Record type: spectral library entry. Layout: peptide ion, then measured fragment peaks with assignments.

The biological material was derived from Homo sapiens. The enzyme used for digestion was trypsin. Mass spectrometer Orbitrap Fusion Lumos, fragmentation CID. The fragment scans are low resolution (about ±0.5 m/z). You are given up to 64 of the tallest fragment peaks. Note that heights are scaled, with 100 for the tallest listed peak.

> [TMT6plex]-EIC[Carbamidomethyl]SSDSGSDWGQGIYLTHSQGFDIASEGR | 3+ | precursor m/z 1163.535
448.36: 11.0 <y4>
472.33: 13.1 <b2>
632.43: 64.6 <y6 or b3>
633.40: 28.5
652.48: 16.3 <y12²⁺>
747.41: 19.6 <y7>
840.71: 11.5
848.71: 68.8
849.63: 23.1
921.48: 74.3 <b6>
922.51: 46.3 <b6 M+1>
926.73: 16.3
951.55: 31.4 <y9>
952.57: 22.0 <y9 M+1>
981.75: 11.7
1010.44: 13.3
1019.12: 19.6
1062.56: 24.0 <y10-NH3>
1079.65: 11.7 <y10>
1080.63: 19.0
1103.38: 20.8
1111.95: 93.9 <y20²⁺>
1112.69: 46.5
1134.11: 16.5
1249.72: 16.4
1267.65: 100.0 <b10>
1268.62: 68.9 <b10 M+1>
1269.80: 56.3
1270.75: 25.0
1276.69: 13.4
1285.37: 79.9
1286.53: 10.8
1303.71: 43.0 <y12>
1304.72: 41.7 <y12 M+1>
1305.66: 16.8
1372.38: 18.5
1404.68: 44.6 <y13>
1405.73: 41.5 <y13 M+1>
1406.76: 16.2
1421.46: 11.6
1429.54: 40.0 <y27²⁺ or b24²⁺>
1430.24: 90.5
1431.32: 13.3
1453.78: 16.9 <b11>
1454.69: 28.8
1455.70: 13.7
1486.18: 12.9
1486.83: 11.1
1510.04: 15.8
1511.68: 13.7
1517.89: 17.1 <y14>
1518.81: 33.1
1519.75: 12.8
1521.62: 11.3 <b26²⁺>
1522.29: 33.2
1566.86: 14.9
1630.08: 41.0
1638.76: 14.9 <b13>
1639.74: 21.1
1680.91: 24.7 <y15>
1681.82: 39.6
1682.84: 24.9
1696.87: 13.5
1809.88: 19.2
Certainty: 99%

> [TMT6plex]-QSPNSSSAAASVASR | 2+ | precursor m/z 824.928
275.12: 13.7
330.37: 18.9 <a1>
358.35: 41.8 <b1>
445.33: 85.5 <b2>
446.27: 14.1 <b2 M+1>
457.33: 14.7
485.46: 16.9
537.39: 17.3
565.69: 47.0
590.77: 25.4
605.08: 18.0
655.50: 21.8
660.25: 13.1
661.69: 28.4
682.22: 25.8
685.28: 19.1
687.08: 13.5
694.45: 15.4
708.58: 28.1
745.75: 19.0
756.34: 18.8
761.74: 33.7
770.00: 36.6
770.98: 14.7
772.15: 44.0
775.76: 31.3
781.99: 25.5
786.29: 32.0
790.15: 17.8
792.09: 73.1
792.99: 60.0
794.08: 32.3
795.74: 20.6
800.79: 39.5
803.13: 71.2
804.23: 14.6
805.03: 28.2
806.05: 19.5
807.14: 100.0
808.43: 42.8
809.88: 53.0
813.83: 18.4
815.09: 18.2
815.98: 79.9 <precursor-H2O²⁺>
816.79: 25.6
884.84: 19.7
963.06: 14.5
988.52: 15.1 <b8>
993.60: 19.7 <y11>
1018.20: 22.3
1059.55: 32.4 <b9>
1100.39: 16.6
1122.28: 13.6
1130.58: 27.8 <b10>
1141.04: 19.2
1148.12: 15.7
1204.72: 58.4 <y13>
1208.90: 13.4
1273.94: 23.7
1291.77: 78.8 <y14>
1474.92: 24.2 <b14>
1490.94: 44.6
1491.84: 33.4
1634.42: 13.1
Certainty: 99%

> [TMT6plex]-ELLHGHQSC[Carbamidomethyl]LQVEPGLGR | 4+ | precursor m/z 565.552
229.19: 1.6
232.18: 1.7
237.35: 1.6
250.28: 11.1 <y5²⁺>
376.40: 3.0
402.29: 4.3 <y4>
425.52: 1.3
431.46: 3.0
438.92: 3.4
459.84: 4.8
469.27: 6.1
473.43: 13.5
474.75: 10.2
481.91: 1.8
499.42: 58.1 <y5>
500.42: 19.2 <y5 M+1>
501.36: 1.4
502.56: 12.7
506.08: 1.4
511.96: 92.5 <b11³⁺>
520.09: 1.8
526.04: 1.6
529.94: 4.3
532.84: 2.5
533.91: 18.4
535.65: 9.0
538.77: 1.4
539.39: 2.8
544.05: 1.9
545.01: 51.4 <b12³⁺>
548.01: 2.2
549.57: 2.5
550.43: 1.3
551.73: 1.8
552.87: 1.3
553.76: 1.7
556.98: 9.5
559.08: 9.0 <y15³⁺>
578.63: 6.8
582.26: 8.4
586.50: 1.9
588.02: 100.0 <b13³⁺>
596.82: 12.8 <y16³⁺>
610.42: 1.3
620.38: 2.1
628.42: 15.5 <y6>
629.40: 8.3 <y6 M+1>
630.51: 1.8
646.61: 5.7 <b9²⁺>
677.08: 1.4
703.24: 14.4 <b10²⁺>
704.06: 1.8
727.46: 12.5 <y7>
728.48: 7.4 <y7 M+1>
766.93: 11.4 <b11²⁺>
767.58: 30.2
788.49: 3.9
816.50: 3.8 <b12²⁺>
817.10: 12.5
838.10: 10.1 <y15²⁺>
855.51: 2.0
881.36: 16.7 <b13²⁺>
882.06: 3.9
894.69: 3.0 <y16²⁺>
Certainty: 99%

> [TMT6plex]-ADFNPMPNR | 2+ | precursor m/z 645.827
212.15: 3.0
229.17: 2.7
230.23: 11.9
272.18: 2.5 <y2-NH3>
273.21: 3.9 <a1>
301.24: 7.7 <b1>
326.27: 4.0
343.32: 3.0
344.28: 4.1
352.24: 5.9
369.20: 21.7 <y3-NH3>
386.26: 11.1 <y3>
415.53: 2.9
416.31: 80.1 <b2>
444.48: 2.6
517.30: 2.9 <y4>
535.46: 2.6 <a3>
543.44: 5.8
563.43: 10.6 <b3>
580.43: 4.8
581.73: 2.7
582.42: 3.5
583.34: 4.2
596.39: 3.4 <y5-H2O>
597.42: 4.7 <y5-NH3>
600.56: 3.7
610.40: 3.5
614.22: 51.9 <y5>
615.13: 7.6 <y5 M+1>
615.95: 6.2
623.12: 2.7
624.02: 6.6
624.91: 7.6
628.00: 8.7
629.40: 4.1
630.50: 2.6
631.37: 2.7
633.83: 2.7
637.25: 51.8 <precursor-H2O²⁺>
677.41: 46.9 <b4>
678.40: 2.7 <b4 M+1>
708.42: 3.8
709.52: 3.0
711.40: 5.3 <y6-NH3>
728.44: 10.4 <y6>
748.52: 3.8
774.46: 9.8 <b5>
858.49: 3.4 <y7-NH3>
875.52: 100.0 <y7>
876.58: 5.3 <y7 M+1>
877.53: 11.9 <a6>
888.60: 3.3
905.51: 63.9 <b6>
906.45: 3.7 <b6 M+1>
948.61: 6.8
990.53: 14.2 <y8>
1061.61: 9.8
1115.58: 2.7
1116.63: 15.6 <b8>
1132.63: 19.1
1133.64: 21.8
1134.67: 13.0
1135.62: 17.3
1136.69: 14.7
Certainty: 99%